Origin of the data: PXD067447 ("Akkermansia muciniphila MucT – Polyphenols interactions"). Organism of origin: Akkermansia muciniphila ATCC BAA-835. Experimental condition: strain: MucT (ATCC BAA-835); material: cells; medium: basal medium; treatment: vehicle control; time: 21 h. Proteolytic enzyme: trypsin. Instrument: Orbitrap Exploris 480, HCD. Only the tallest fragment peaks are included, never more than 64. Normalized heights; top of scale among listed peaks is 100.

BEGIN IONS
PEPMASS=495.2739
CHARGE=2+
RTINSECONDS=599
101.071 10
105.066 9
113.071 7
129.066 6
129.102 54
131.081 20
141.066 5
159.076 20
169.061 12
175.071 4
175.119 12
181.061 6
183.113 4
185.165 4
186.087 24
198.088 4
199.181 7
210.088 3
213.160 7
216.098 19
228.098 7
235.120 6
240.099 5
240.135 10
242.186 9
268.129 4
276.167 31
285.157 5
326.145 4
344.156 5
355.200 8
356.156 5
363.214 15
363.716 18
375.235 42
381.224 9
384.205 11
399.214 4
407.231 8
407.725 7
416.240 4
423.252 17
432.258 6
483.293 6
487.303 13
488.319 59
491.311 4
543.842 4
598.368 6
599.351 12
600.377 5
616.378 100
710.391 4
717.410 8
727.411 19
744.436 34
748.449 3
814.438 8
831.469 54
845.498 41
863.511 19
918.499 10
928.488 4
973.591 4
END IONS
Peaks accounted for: 101.071 imm(Q) | 131.081 a(2) | 141.066 b(2)-H2O | 159.076 b(2) | 175.071 int(SS) | 175.119 y(1) | 185.165 int(LV-CO) | 198.088 int(SQ-H2O) | 213.160 int(LV) | 216.098 int(SQ) | 228.098 b(3)-H2O | 276.167 y(2) | 326.145 int(SQQ-H2O) | 344.156 int(SQQ) | 356.156 b(4)-H2O | 363.716 y(6)-H2O 2+ | 375.235 y(3) | 407.231 y(7)-H2O 2+ | 407.725 y(7)-NH3 2+ | 416.240 y(7) 2+ | 488.319 y(4) | 598.368 y(5)-H2O | 599.351 y(5)-NH3 | 616.378 y(5) | 727.411 y(6)-NH3 | 744.436 y(6) | 814.438 y(7)-NH3 | 831.469 y(7) | 918.499 y(8)
Best match: ASSQQLVTR
Reliability: confident
Theoretical neutral mass: 988.5302 Da | Intensity explained: 60% | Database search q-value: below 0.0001 | Species: Akkermansia muciniphila | Order taken from the database: none